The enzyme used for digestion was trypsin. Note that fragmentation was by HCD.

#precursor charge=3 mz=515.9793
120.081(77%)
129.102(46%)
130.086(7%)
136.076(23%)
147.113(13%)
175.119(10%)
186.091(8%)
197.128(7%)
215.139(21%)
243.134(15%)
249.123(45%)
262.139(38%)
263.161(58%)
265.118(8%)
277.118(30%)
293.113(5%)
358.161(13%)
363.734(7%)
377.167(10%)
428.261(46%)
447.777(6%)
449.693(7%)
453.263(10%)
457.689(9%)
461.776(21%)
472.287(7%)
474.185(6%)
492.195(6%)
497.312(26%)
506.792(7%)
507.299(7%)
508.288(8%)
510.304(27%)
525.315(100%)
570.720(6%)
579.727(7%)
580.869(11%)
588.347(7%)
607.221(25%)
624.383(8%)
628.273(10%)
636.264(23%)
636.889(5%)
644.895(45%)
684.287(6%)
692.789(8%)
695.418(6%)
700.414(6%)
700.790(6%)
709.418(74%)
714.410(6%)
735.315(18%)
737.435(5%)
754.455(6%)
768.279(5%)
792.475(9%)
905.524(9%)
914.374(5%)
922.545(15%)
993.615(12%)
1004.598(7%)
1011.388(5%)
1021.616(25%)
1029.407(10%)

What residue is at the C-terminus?
Arginine, written R.

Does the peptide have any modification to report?
None to report.

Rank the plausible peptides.
KEQLRVPAVPPGVR
Chance of being right: 0.99

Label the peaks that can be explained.
175.119 (y_1), 197.128 (int VP), 263.161 (y_5^2+), 428.261 (y_4), 453.263 (b_8-NH3^2+), 461.776 (b_8^2+), 508.288 (y_5-NH3), 510.304 (parent-NH3^3+), 525.315 (y_5), 580.869 (y_11^2+), 624.383 (y_6), 644.895 (y_12^2+), 695.418 (y_7), 700.414 (y_13-H2O^2+), 709.418 (y_13^2+), 737.435 (b_6-NH3), 754.455 (b_6), 792.475 (y_8), 905.524 (b_8-NH3), 922.545 (b_8), 993.615 (a_9), 1021.616 (b_9)

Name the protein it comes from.
DNA-directed RNA polymerase III subunit RPC5 (POLR3E, Q9NVU0), residues 483 to 496.